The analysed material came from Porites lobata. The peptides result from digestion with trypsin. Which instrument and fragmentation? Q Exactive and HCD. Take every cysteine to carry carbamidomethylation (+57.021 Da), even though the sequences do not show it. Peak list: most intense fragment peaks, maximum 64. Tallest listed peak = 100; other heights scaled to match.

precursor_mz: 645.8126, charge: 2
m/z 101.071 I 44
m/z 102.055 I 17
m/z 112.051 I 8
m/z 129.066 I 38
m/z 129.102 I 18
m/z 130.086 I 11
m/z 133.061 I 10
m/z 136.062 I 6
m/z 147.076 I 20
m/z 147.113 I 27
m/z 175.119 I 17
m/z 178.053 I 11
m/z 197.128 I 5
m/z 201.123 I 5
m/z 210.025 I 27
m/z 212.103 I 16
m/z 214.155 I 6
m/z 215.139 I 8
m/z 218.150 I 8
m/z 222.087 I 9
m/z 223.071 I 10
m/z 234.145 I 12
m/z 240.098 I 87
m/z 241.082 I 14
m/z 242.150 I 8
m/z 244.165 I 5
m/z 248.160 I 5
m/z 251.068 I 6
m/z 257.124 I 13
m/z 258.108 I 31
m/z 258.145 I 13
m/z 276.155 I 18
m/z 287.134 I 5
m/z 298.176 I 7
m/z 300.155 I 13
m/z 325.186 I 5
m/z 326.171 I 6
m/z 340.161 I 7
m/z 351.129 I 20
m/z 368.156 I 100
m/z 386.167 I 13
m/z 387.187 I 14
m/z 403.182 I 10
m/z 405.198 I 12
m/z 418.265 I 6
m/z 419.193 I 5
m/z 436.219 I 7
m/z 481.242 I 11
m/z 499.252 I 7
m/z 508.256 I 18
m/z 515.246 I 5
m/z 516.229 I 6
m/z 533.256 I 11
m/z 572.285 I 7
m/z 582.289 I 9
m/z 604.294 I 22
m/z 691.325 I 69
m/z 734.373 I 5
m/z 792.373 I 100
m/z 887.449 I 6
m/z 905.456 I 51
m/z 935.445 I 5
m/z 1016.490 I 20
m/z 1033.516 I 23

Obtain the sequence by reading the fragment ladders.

Precursor m/z 645.8126, charge 2+, neutral mass 1289.611 Da.

Start at 19.018 (water plus a proton) and follow the y series from the C-terminus:
y1 147.113: +128.095 = K
y2 276.155: +129.042 = E
y3 405.198: +129.043 = E
y4 533.256: +128.058 = Q
y5 604.294: +71.038 = A
y6 691.325: +87.031 = S
y7 792.373: +101.048 = T
y8 905.456: +113.083 = L/I
y9 1033.516: +128.060 = Q
Gap between the last y ion and the whole peptide (MH+): 257.10 = a mass that would fit A + W, or C(+57.02) + P, or E + Q

Stepping through the b ions from the N-terminus, beginning from a proton (1.007):
b2 258.108: +257.101 = a mass that would fit A + W, or C(+57.02) + P, or E + Q
b3 386.167: +128.059 = Q
b4 499.252: +113.085 = L/I

Result: (257.101 Da)QLTSAQEEK, incomplete where a mass is shown. Any L could be I.

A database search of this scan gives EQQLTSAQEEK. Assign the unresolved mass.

Gap 257.101 -> EQ (257.101)
The whole peptide comes to 1289.610 Da, against 1289.611 measured.

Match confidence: high
Peak assignments:
mz,ion
147.113,y1
276.155,y2
405.198,y3
533.256,y4
604.294,y5
691.325,y6
792.373,y7
905.456,y8
1033.516,y9
258.108,b2
386.167,b3
499.252,b4
129.102,y1-H2O
130.086,y1-NH3
258.145,y2-H2O
387.187,y3-H2O
515.246,y4-H2O
516.229,y4-NH3
887.449,y8-H2O
1016.490,y9-NH3
508.256,y9-H2O++
572.285,y10-H2O++
240.098,b2-H2O
241.082,b2-NH3
368.156,b3-H2O
481.242,b4-H2O
582.289,b5-H2O
102.055,a1
197.128,int. LT-H2O
214.155,int. QL-CO
215.139,int. LT
242.150,int. QL
257.124,int. QQ
287.134,int. SAQ
101.071,Q immonium